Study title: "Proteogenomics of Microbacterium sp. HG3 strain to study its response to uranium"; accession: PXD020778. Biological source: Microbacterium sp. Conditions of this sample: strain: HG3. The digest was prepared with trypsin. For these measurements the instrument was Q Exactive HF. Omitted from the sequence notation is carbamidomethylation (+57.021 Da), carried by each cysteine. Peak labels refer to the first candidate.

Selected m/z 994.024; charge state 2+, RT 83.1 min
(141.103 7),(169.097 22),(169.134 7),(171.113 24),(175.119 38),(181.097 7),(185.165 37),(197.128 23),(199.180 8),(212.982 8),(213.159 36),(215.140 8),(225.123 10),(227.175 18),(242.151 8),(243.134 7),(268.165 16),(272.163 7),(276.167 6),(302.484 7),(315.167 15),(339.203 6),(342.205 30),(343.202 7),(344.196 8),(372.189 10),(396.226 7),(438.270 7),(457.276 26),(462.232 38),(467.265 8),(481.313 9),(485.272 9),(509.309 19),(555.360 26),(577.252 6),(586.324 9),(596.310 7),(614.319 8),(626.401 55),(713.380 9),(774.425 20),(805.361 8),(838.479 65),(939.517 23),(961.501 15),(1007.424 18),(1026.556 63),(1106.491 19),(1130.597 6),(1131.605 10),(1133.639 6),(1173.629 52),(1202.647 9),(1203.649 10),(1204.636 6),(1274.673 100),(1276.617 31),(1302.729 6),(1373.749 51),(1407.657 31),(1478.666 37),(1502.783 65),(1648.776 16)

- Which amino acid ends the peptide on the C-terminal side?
  Arginine [R].

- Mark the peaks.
  175.119 -> y1 +R | 555.360 -> y5 | 626.401 -> y6 +A | 838.479 -> y8 +PD | 939.517 -> y9 +T | 1026.556 -> y10 +S | 1173.629 -> y11 +F | 1274.673 -> y12 +T | 1373.749 -> y13 +V | 1502.783 -> y14 +E | 315.167 -> b4 | 372.189 -> b5 +G | 485.272 -> b6 +I | 614.319 -> b7 +E | 713.380 -> b8 +V | 961.501 -> b10 +TF | 467.265 -> b6-H2O | 596.310 -> b7-H2O | 344.196 -> a5 | 457.276 -> a6 | 586.324 -> a7 | 141.103 -> AP-CO internal | 169.097 -> AP internal | 171.113 -> GI internal | 185.165 -> VI-CO internal | 213.159 -> VI internal | 215.140 -> IE-CO internal | 225.123 -> IE-H2O internal | 243.134 -> IE internal | 268.165 -> PAV internal | 272.163 -> TGI internal | 339.203 -> APAV internal | 342.205 -> IEV internal

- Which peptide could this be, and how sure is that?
  GGVTGIEVTFSTPDAPAVIR
Confidence: 99%
Runners-up: nothing close

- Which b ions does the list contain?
  b4, b5, b6, b7, b8 and b10.